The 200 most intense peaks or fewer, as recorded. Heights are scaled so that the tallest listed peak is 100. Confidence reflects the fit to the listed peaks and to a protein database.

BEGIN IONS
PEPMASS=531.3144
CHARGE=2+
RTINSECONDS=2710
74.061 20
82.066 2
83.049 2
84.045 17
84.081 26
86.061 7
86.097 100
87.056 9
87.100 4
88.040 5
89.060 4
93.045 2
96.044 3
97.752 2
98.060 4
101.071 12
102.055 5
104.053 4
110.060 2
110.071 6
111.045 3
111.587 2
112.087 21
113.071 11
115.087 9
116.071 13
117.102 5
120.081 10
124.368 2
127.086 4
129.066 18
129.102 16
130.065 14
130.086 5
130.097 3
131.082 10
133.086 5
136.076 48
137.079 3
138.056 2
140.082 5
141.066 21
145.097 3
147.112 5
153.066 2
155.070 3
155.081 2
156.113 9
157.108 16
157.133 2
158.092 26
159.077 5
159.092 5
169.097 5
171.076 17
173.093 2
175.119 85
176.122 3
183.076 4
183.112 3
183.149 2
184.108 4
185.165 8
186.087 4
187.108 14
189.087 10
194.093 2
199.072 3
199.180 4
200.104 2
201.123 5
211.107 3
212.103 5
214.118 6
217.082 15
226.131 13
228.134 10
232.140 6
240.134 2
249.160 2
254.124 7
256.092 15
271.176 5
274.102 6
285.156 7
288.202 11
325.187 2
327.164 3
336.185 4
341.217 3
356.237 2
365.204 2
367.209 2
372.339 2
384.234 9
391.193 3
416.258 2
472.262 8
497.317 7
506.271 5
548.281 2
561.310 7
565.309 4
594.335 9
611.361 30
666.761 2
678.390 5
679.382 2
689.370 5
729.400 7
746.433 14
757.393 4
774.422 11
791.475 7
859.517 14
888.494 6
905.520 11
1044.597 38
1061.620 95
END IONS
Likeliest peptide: RNLLNYLR, firm
Mods: none
Theoretical neutral mass: 1060.6142 Da
Precursor error: +0.1 ppm
Explained intensity: 49%
Bond coverage: 7 of 7
Organism: Priestia megaterium
Precursor neutral mass: 1060.614 Da
Fragment matches: 86.097 immonium L/I; 87.056 immonium N; 87.100 immonium L/I 13C; 112.087 immonium R-NH3; 136.076 immonium Y; 137.079 immonium Y 13C; 157.108 y1-H2O; 158.092 y1-NH3; 175.119 y1; 176.122 y1 13C; 249.160 b4++; 254.124 b2-NH3; 271.176 y2-NH3; 288.202 y2; 341.217 int NLL; 356.237 a3; 367.209 b3-NH3; 384.234 b3; 391.193 int LNY; 497.317 b4; 548.281 y4-NH3; 565.309 y4; 594.335 b5-NH3; 611.361 b5; 678.390 y5; 746.433 a6; 757.393 b6-NH3; 774.422 b6; 791.475 y6; 888.494 y7-NH3; 905.520 y7; 1061.620 prec

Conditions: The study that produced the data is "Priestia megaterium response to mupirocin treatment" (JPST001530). Organism of origin: Priestia megaterium NBRC 15308 = ATCC 14581. Sample conditions: strain: NBRC 15308 (ATCC 14581). Digestion was done with trypsin. Spectra from Q Exactive.